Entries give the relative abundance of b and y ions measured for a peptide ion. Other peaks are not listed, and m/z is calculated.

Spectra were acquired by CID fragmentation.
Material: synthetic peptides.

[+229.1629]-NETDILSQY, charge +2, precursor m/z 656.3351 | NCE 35
310.1397=130 <y2>
344.2131=10 <b1>
397.1718=280 <y3>
473.2557=20 <b2>
510.2558=240 <y4>
574.3034=360 <b3>
623.3399=50 <y5>
689.3303=80 <b4>
738.3668=10 <y6>
802.4144=629 <b5>
915.4985=999 <b6>
968.4571=20 <y8>
1002.5305=300 <b7>
1130.5891=40 <b8>

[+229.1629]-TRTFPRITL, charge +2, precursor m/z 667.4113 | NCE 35
233.1496=25 <y2>
331.2179=25 <b1>
368.2212=13 <b4++>
416.7476=13 <b5++>
487.3190=114 <b2>
494.7981=405 <b6++>
502.3347=38 <y4>
551.3401=114 <b7++>
588.3667=177 <b3>
599.3875=89 <y5>
601.8640=999 <b8++>
735.4351=63 <b4>
746.4559=101 <y6>
832.4879=13 <b5>
847.5036=190 <y7>
1003.6047=13 <y8>

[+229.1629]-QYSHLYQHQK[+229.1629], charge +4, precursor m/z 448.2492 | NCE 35
188.6415=12 <y1++>
252.6708=132 <y2++>
311.5099=12 <y5+++>
321.2003=229 <y3++>
349.2046=36 <y6+++>
358.2288=96 <b1>
373.1952=337 <b4++>
376.2757=999 <y1>
385.2296=84 <y4++>
394.8909=289 <y7+++>
429.7372=842 <b5++>
466.7612=301 <y5++>
472.2404=614 <b9+++>
478.2560=409 <y9+++>
504.3343=493 <y2>
511.2689=325 <b6++>
521.2921=205 <b2>
523.3032=734 <y6++>
575.2982=746 <b7++>
591.8327=349 <y7++>
608.3242=289 <b3>
635.3487=132 <y8++>
641.3932=60 <y3>
643.8276=421 <b8++>
707.8569=12 <b9++>
716.8804=48 <y9++>
745.3831=96 <b4>
769.4518=12 <y4>
858.4671=24 <b5>
1021.5305=24 <b6>
1149.5890=36 <b7>

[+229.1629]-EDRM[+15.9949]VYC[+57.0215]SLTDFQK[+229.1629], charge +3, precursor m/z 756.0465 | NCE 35
376.2757=222 <y1>
474.2397=222 <b2>
504.3343=222 <y2>
651.4027=999 <y3>
700.3310=222 <b9++>
766.4297=222 <y4>
777.3763=222 <b4>
808.3683=888 <b11++>
867.4774=333 <y5>
881.9025=111 <b12++>
896.9498=222 <y12++>

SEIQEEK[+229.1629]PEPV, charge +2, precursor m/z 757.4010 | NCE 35
215.1390=80 <y2>
330.1660=20 <b3>
441.2344=340 <y4>
458.2245=30 <b4>
528.7924=30 <y7++>
537.2875=50 <b7++>
585.8138=50 <b8++>
587.2672=50 <b5>
592.8217=140 <y8++>
649.3637=220 <y9++>
650.3351=390 <b9++>
698.8615=160 <b10++>
713.8850=50 <y10++>
716.3098=110 <b6>
798.4922=170 <y5>
927.5349=130 <y6>
1056.5775=120 <y7>
1073.5676=999 <b7>
1170.6204=10 <b8>
1184.6360=30 <y8>
1299.6630=360 <b9>

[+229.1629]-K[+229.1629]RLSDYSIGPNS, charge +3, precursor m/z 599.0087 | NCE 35
317.1456=60 <y3>
374.1670=60 <y4>
472.3263=10 <b4++>
487.2511=30 <y5>
529.8398=290 <b5++>
574.2831=20 <y6>
587.4281=220 <b1>
611.3714=40 <b6++>
654.8875=250 <b7++>
711.4294=769 <b8++>
737.3464=30 <y7>
739.9402=999 <b9++>
788.4666=10 <b10++>
845.4880=50 <b11++>

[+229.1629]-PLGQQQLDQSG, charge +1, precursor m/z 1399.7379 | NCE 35
440.3070=40 <b2>
497.3285=40 <b3>
625.3871=120 <b4>
753.4457=160 <b5>
881.5042=300 <b6>
994.5883=230 <b7>
1109.6152=999 <b8>
1237.6738=330 <b9>
1324.7058=200 <b10>